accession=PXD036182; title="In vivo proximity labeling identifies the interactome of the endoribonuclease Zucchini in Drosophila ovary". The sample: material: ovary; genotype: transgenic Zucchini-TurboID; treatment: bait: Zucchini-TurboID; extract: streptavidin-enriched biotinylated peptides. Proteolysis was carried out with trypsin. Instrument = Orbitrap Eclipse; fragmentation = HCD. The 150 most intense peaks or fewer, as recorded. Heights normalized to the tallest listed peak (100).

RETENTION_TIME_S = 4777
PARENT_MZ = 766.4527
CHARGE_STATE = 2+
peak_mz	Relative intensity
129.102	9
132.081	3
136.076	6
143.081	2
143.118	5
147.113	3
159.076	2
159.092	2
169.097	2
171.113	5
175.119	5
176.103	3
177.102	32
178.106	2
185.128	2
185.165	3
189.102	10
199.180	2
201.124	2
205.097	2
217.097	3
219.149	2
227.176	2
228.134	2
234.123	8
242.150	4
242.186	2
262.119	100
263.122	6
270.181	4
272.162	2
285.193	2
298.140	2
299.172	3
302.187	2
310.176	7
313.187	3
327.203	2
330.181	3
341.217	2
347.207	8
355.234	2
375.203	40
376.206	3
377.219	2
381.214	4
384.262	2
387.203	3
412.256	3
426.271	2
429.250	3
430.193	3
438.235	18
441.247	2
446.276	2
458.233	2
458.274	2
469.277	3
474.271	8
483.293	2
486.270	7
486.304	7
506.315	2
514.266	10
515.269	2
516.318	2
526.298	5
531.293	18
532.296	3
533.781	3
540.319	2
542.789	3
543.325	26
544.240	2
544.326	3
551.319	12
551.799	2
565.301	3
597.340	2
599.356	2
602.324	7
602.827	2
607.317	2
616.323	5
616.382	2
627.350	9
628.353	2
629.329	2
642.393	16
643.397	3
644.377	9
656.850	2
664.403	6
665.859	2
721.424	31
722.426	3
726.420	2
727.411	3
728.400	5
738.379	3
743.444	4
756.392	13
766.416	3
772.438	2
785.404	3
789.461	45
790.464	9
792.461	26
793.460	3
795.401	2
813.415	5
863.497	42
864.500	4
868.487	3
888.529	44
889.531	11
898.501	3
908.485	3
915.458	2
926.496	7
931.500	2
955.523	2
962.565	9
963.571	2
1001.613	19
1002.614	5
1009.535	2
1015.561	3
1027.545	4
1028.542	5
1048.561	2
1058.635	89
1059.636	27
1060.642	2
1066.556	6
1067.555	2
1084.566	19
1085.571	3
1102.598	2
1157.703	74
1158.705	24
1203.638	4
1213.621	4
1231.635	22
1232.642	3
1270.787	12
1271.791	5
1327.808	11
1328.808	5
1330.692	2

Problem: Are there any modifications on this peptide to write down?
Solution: Yes, report carbamidomethylation on the N-terminus.

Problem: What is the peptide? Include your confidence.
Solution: (cam)-FGIVGLVFVGPTLR
P(correct): 0.85
Other contenders: none

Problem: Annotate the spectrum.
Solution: 262.119 b2 | 1058.635 y10 | 1157.703 y11 | 789.461 y7 | 888.529 y8 | 375.203 b3 | 177.102 a1 | 1059.636 y10 13C | 543.325 y5 | 1158.705 y11 13C | 1001.613 y9 | 531.293 b5 | 642.393 y6 | 1270.787 y12 | 1327.808 y13 | 889.531 y8 13C | 644.377 b6 | 790.464 y7 13C | 474.271 b4 | 234.123 a2 | 347.207 a3 | 486.304 y4 | 263.122 b2 13C | 664.403 y13++ | 175.119 y1 | 143.118 int. GI-CO | 1002.614 y9 13C | 171.113 int. GI | 1328.808 y13 13C | 526.298 y5-NH3 | 1271.791 y12 13C | 743.444 b7 | 270.181 int. GIV | 376.206 b3 13C | 544.326 y5 13C | 643.397 y6 13C | 532.296 b5 13C | 469.277 y4-NH3 | 446.276 a4 | 616.382 a6 | 772.438 y7-NH3 | 205.097 b1 | 327.203 int. GIVG | 178.106 a1 13C | 1060.642 y10 13C2

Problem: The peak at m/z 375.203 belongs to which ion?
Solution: m/z 375.203 is b3: the first 3 residues (FGI), charge 1+.

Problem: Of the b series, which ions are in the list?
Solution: b1, b2, b3, b4, b5, b6 and b7.

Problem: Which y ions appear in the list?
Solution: y1, y4, y5, y6, y7, y8, y9, y10, y11, y12 and y13.